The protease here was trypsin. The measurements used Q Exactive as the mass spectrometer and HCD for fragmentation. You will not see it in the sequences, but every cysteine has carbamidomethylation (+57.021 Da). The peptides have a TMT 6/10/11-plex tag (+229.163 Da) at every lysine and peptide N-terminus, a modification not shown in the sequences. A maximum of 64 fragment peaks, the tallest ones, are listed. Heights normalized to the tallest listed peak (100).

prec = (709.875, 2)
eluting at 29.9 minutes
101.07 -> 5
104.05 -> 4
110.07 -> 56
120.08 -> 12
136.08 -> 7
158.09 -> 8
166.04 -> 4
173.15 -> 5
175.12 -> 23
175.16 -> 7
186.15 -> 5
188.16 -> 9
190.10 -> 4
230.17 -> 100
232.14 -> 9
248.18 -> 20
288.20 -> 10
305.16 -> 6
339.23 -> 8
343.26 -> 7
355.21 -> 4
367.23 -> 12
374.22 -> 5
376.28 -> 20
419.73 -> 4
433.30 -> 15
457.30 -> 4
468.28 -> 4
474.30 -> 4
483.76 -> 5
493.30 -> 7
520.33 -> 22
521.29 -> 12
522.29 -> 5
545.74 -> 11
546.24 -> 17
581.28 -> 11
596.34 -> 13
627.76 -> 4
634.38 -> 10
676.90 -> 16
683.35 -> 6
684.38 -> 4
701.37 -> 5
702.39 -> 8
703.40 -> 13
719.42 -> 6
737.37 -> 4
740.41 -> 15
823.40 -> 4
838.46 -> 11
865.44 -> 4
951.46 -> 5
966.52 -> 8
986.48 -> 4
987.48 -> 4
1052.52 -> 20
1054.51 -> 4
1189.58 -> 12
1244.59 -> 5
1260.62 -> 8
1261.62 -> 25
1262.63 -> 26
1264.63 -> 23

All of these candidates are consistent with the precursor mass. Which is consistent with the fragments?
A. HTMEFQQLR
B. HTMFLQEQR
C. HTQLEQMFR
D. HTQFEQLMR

Answer: C (HTQLEQMFR). b and y ions matched: 6 for A, 5 for B, 13 for C and 7 for D.

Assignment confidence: very high, 99%
Assigned peaks: 101.07 imm Q | 104.05 imm M | 110.07 imm H | 120.08 imm F | 158.09 y1-NH3 | 175.12 y1 | 230.17 cleaved tag | 305.16 y2-NH3 | 339.23 a1 | 355.21 b4^2 | 367.23 b1 | 419.73 b5^2 | 468.28 b2 | 483.76 b6^2 | 581.28 y4 | 596.34 b3 | 823.40 y6 | 838.46 b5 | 951.46 y7 | 966.52 b6 | 1052.52 y8